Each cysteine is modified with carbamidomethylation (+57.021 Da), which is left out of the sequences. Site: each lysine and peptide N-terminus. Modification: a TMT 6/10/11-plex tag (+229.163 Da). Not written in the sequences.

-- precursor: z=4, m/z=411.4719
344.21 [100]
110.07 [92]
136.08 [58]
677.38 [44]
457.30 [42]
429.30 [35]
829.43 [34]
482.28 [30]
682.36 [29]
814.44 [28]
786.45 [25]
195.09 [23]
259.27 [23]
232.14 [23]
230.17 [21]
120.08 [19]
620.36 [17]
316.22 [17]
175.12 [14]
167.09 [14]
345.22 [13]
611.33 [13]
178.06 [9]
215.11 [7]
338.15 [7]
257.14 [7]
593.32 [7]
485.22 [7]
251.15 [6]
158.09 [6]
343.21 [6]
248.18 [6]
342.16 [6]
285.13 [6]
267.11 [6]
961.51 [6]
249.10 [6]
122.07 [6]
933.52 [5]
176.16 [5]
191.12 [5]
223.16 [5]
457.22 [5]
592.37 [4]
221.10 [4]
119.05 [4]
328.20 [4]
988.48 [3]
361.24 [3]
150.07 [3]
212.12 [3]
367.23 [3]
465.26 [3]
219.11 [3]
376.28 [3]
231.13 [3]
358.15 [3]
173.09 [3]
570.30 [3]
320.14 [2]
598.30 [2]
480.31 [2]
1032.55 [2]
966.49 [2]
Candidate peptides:
* NIYGHFAEHLGR (fair, 80%)
* NLYGHFAEHLGR (speculative, 15%)
The sequence fits with Ile and with Leu.
Precursor neutral mass: 1641.858 Da
Peak assignments (best match): 175.12 (y1), 232.14 (y2), 345.22 (y3), 482.28 (y4), 611.33 (y5), 682.36 (y6), 829.43 (y7), 966.49 (y8), 344.21 (b1), 457.30 (b2), 620.36 (b3), 677.38 (b4), 814.44 (b5), 961.51 (b6), 1032.55 (b7), 158.09 (y1-NH3), 215.11 (y2-NH3), 328.20 (y3-NH3), 465.26 (y4-NH3), 593.32 (y5-H2O), 316.22 (a1), 429.30 (a2), 592.37 (a3), 786.45 (a5), 933.52 (a6), 167.09 (int GH-CO), 191.12 (int FA-CO), 195.09 (int GH), 219.11 (int FA), 223.16 (int HL-CO), 249.10 (int EH-H2O), 251.15 (int HL), 257.14 (int HF-CO), 267.11 (int EH), 285.13 (int HF), 320.14 (int AEH-H2O), 338.15 (int AEH), 342.16 (int GHF), 358.15 (int YGH), 485.22 (int HFAE), 110.07 (imm. H), 120.08 (imm. F), 136.08 (imm. Y), 230.17 (cleaved tag)

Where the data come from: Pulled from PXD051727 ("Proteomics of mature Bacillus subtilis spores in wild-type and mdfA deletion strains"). Organism of origin: Bacillus subtilis PY79. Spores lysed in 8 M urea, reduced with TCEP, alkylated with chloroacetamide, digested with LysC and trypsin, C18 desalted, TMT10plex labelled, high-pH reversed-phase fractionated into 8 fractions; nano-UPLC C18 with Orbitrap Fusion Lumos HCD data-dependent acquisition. Sample conditions: strain: PY79; material: mature spores; extract: high pH reversed-phase peptide fraction; fraction: 5. The peptides come from proteins digested with trypsin.